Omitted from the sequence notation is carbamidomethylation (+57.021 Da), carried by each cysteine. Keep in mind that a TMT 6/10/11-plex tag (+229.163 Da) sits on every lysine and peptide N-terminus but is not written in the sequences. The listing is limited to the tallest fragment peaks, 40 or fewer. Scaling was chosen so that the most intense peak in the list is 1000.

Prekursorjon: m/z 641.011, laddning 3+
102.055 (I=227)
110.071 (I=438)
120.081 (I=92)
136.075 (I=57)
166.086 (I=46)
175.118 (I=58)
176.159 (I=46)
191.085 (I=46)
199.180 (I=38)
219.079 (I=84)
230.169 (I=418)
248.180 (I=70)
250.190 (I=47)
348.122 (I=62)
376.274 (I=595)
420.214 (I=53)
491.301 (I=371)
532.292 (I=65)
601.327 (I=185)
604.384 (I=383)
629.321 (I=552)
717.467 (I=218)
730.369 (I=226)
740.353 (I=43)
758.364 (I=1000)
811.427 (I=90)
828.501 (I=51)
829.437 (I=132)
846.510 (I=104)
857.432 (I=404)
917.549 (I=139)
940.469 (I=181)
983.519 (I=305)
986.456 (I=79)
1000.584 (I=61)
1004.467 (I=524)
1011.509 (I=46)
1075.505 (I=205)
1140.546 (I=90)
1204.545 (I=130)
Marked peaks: b4 at 758.364; y1 at 376.274; b3 at 629.321; b6 at 1004.467; immonium H at 110.071; tag ion at 230.169; b5 at 857.432; y3 at 604.384; y2 at 491.301; immonium E at 102.055; a4 at 730.369; y4 at 717.467; b7 at 1075.505; a3 at 601.327; b6-CH4SO at 940.469; y6 at 917.549; a5 at 829.437; b8 at 1204.545; y5 at 846.510; immonium F at 120.081; b8-CH4SO at 1140.546; internal M(ox)A at 219.079; b6-H2O at 986.456; internal M(ox)AE at 348.122; y7-CH4SO at 1000.584; b5-H2O 2+ at 420.214; y5-H2O at 828.501; internal M(ox)A-CO at 191.085; b7-CH4SO at 1011.509; b4-H2O at 740.353
Interpretation: FDHEVM(ox)AELLDK
Reliability: near certain, 99%
Modifications: oxidation on M6
Theoretical neutral mass: 1920.0068 Da
Share of listed intensity explained: 90%
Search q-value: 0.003
Protein match: Maestro heat-like repeat-containing protein family member 1 (NEMVEDRAFT_v1g89449, A7RPZ1)
Position in protein: 21-32
Protein's organism: Nematostella vectensis
Residues the ladder does not order: F1-H3

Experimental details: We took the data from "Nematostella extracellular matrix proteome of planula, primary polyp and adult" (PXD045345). The sample is from Nematostella vectensis. Recorded for this sample: material: decellularized mesoglea (extracellular matrix). Digested with trypsin. Analysis was carried out on Q Exactive.